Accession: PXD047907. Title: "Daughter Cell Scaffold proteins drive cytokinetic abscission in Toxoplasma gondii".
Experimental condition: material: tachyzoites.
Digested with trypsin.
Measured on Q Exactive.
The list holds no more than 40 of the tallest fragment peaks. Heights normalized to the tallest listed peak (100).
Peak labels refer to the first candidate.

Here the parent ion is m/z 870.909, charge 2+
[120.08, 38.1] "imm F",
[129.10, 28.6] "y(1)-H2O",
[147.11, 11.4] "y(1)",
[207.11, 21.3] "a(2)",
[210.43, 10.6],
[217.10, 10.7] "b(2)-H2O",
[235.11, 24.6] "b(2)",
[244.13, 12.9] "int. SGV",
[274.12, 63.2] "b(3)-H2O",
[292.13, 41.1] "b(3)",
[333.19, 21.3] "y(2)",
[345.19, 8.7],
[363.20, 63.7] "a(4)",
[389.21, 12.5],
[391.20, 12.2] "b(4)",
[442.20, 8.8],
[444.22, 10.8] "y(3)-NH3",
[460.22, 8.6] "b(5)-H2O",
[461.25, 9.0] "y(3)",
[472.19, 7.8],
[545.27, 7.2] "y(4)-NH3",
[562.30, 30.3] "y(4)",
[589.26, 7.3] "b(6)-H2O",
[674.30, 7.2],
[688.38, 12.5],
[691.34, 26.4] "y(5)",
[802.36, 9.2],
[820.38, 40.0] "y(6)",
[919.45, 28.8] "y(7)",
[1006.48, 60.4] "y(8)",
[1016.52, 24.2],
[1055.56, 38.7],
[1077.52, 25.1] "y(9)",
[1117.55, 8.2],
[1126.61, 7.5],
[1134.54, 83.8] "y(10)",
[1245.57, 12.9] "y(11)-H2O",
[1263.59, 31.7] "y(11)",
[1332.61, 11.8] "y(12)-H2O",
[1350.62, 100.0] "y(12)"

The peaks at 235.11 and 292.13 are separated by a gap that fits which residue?
With a residue mass of 57.02, glycine (G) matches the gap of 57.02.

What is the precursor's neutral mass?
1739.803 Da = 2 × (m/z − 1.00728).

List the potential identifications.
FSGVSEGASVEETQWK
Match confidence: high

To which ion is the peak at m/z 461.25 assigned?
The peak at m/z 461.25 is y(3): the last 3 residues (QWK), charge 1+.

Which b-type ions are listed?
b2, b3 and b4.

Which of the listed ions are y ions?
y1, y2, y3, y4, y5, y6, y7, y8, y9, y10, y11 and y12.